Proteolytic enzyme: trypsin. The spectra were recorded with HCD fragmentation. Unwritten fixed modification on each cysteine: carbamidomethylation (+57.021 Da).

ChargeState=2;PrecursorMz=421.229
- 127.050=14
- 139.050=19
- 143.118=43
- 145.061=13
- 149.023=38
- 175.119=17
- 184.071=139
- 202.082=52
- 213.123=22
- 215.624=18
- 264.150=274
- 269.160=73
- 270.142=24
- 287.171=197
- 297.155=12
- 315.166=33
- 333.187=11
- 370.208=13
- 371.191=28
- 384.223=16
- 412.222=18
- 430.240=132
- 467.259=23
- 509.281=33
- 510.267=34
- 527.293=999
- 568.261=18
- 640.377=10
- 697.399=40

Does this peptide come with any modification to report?
No modifications to list.

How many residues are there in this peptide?
A total of 9 residues.

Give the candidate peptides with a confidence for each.
GSGLPPASR
How sure: 99%

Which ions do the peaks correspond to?
b(2)-H2O 127.050
b(2) 145.061
y(1) 175.119
b(3)-H2O 184.071
b(3) 202.082
y(4) 2+ 215.624
y(5) 2+ 264.150
a(4) 287.171
b(4)-H2O 297.155
b(4) 315.166
y(3) 333.187
a(5) 384.223
b(5) 412.222
y(4) 430.240
y(5)-NH3 510.267
y(5) 527.293
y(6) 640.377
y(7) 697.399

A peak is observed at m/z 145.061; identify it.
Ion b(2) is the peak at m/z 145.061: the first 2 residues (GS), charge 1+.

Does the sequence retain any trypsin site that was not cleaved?
No missed cleavages.

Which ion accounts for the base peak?
The signal at m/z 527.293 corresponds to y(5), namely the last 5 residues (PPASR), charge 1+.